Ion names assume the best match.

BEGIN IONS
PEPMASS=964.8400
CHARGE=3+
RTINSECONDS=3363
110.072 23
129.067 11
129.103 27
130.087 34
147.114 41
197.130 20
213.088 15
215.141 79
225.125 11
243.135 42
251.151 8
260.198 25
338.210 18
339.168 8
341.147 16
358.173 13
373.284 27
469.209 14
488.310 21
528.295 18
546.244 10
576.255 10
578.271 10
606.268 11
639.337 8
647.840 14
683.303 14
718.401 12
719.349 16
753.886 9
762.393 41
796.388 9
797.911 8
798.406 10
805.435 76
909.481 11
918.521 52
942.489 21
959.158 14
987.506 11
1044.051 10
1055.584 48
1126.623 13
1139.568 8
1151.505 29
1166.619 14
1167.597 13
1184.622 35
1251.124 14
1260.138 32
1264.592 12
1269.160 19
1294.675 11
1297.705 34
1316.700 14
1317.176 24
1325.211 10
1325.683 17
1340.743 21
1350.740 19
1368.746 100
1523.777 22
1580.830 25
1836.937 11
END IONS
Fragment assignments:
110.072: Imm-H
129.103: y1-H2O
130.087: y1-NH3
147.114: y1
213.088: internal PD
215.141: a2
225.125: b2-H2O
243.135: b2
251.151: internal HL
260.198: y2
338.210: b3-H2O
341.147: internal PDQ
373.284: y3
469.209: internal PDQQ
488.310: y4
528.295: b9^2
606.268: internal PDQQH
639.337: b6-H2O
647.840: y11-NH3^2
718.401: y6
719.349: internal PDQQHL
753.886: y13-NH3^2
762.393: y13^2
797.911: y14^2
798.406: y14^2 iso1
805.435: y7
918.521: y8
987.506: b17^2
1044.051: b18^2
1055.584: b9
1166.619: b10-H2O
1167.597: b10-NH3
1184.622: b10
1251.124: b22-H2O^2
1294.675: y11-NH3
1297.705: b11
1340.743: a12
1350.740: b12-H2O
1368.746: b12
1523.777: y13
1580.830: b14
1836.937: b16
Hits:
1) EILAETIREELAPDQQHLSTEDLIK with an M+1 precursor (0.90)
Mods: none; Intensity explained: 76%; Taxon: Homo sapiens; Measured neutral mass: 2891.498 Da (M+1 peak); Order not fixed by the main ion series: E1-I2, L3-E9, P13-D14, T20-E21

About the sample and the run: Source species: Homo sapiens. Digested with trypsin. The fragments were produced by HCD.